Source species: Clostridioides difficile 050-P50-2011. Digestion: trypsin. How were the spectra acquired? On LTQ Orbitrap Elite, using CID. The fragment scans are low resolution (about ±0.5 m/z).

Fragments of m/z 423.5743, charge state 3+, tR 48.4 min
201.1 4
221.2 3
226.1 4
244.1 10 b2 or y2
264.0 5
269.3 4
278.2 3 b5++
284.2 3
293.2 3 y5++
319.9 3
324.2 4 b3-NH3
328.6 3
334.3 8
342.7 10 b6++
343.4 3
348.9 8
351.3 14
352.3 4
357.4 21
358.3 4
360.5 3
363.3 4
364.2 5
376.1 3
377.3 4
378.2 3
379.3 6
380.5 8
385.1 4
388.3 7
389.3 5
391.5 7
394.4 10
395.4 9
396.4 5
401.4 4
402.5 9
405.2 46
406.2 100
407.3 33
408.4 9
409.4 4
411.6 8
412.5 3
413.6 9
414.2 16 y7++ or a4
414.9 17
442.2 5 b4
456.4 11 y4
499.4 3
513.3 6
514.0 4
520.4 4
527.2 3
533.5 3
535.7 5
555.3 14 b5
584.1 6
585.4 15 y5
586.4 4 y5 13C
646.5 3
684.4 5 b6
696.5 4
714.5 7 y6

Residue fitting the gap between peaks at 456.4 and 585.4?
The two peaks differ by 129.0; this matches glutamate (E), residue mass 129.0.

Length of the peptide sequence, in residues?
Length: 11 residues.

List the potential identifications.
DKPTIEEVLPK, probability 99%

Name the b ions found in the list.
b4, b5 and b6.